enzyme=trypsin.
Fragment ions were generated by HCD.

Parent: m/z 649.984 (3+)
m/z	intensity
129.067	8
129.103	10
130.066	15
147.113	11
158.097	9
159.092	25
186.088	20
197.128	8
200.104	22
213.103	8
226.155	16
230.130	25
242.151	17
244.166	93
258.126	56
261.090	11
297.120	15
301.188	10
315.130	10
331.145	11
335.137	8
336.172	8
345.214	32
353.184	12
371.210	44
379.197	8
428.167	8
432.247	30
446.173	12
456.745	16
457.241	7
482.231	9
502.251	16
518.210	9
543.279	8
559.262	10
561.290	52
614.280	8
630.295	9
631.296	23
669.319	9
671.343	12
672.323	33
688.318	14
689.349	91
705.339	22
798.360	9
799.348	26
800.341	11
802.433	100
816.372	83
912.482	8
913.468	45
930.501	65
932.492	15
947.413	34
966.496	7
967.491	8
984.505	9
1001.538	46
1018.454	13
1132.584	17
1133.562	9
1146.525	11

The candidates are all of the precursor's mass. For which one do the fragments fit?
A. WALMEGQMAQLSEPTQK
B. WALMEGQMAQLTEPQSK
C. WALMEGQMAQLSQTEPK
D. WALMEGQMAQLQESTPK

The peptide is WALMEGQMAQLQESTPK (D). Number of matched b and y ions: 15 for A, 16 for B, 16 for C and 19 for D.

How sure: confident
Identified fragments: y1 147.113; y2 244.166; y3 345.214; y4 432.247; y5 561.290; y6 689.349; y7 802.433; y8 930.501; y9 1001.538; y10 1132.584; b2 258.126; b3 371.210; b4 502.251; b5 631.296; b6 688.318; b7 816.372; b8 947.413; b9 1018.454; b10 1146.525; y1-H2O 129.103; y2-H2O 226.155; y5-H2O 543.279; y6-H2O 671.343; y6-NH3 672.323; y6-H2O++ 336.172; y8-H2O 912.482; y8-NH3 913.468; y8-H2O++ 456.745; y8-NH3++ 457.241; y9-NH3 984.505; b7-H2O 798.360; b7-NH3 799.348; a2 230.130; internal GQ 186.088; internal AQ 200.104; internal QL 242.151; internal ME 261.090; internal EGQ-H2O 297.120; internal EGQ 315.130; internal QMA 331.145; internal MEGQ 446.173; immonium W 159.092